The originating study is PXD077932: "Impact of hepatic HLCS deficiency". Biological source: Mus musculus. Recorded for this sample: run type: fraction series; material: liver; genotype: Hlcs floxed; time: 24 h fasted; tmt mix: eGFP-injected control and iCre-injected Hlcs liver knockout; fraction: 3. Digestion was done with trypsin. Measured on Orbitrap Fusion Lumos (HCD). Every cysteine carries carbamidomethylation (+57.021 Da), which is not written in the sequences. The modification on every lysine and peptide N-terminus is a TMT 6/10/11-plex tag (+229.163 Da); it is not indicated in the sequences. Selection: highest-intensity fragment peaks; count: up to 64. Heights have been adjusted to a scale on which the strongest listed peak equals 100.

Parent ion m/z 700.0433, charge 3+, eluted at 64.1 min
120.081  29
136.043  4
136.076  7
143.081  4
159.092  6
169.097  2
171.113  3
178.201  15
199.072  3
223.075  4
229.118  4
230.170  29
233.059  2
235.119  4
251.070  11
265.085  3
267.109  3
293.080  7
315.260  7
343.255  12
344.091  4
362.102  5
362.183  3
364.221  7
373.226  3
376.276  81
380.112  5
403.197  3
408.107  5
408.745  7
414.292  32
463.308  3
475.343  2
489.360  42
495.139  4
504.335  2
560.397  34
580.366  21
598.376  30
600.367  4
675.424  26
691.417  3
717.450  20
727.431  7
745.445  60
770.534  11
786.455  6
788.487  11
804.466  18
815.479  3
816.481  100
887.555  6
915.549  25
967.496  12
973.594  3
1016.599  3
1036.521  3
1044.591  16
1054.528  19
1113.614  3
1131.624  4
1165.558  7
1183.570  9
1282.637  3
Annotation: y1 376.276; y2 489.360; y3 560.397; y4 675.424; y5 804.466; y6 967.496; y7 1054.528; y8 1183.570; y9 1282.637; b1 343.255; b2 414.292; b4 598.376; b5 745.445; b6 816.481; b7 915.549; b8 1044.591; b9 1131.624; y5-H2O 786.455; y7-H2O 1036.521; y8-H2O 1165.558; b4-H2O 580.366; b5-H2O 727.431; b9-H2O 1113.614; a1 315.260; a5 717.450; a6 788.487; a7 887.555; a8 1016.599; internal AP 169.097; internal AV 171.113; internal SM[Dioxidation]-CO 223.075; internal VE 229.118; internal SM[Dioxidation]-H2O 233.059; internal SM[Dioxidation] 251.070; internal M[Dioxidation]E-CO 265.085; internal M[Dioxidation]E 293.080; internal ESM[Dioxidation]-H2O 362.102; internal ESM[Dioxidation] 380.112; internal APSF 403.197; internal M[Dioxidation]ED 408.107; internal SM[Dioxidation]ED 495.139; F immonium 120.081; tag ion 230.170
Best candidate: IAPSFAVESM[Dioxidation]EDALK (0.90)
Modified residues: dioxidation on M10; Explained intensity: 88%; Protein match: Carbamoyl-phosphate synthase [ammonia], mitochondrial (Cps1, Q8C196); Order not shown by the fragments: P3-S4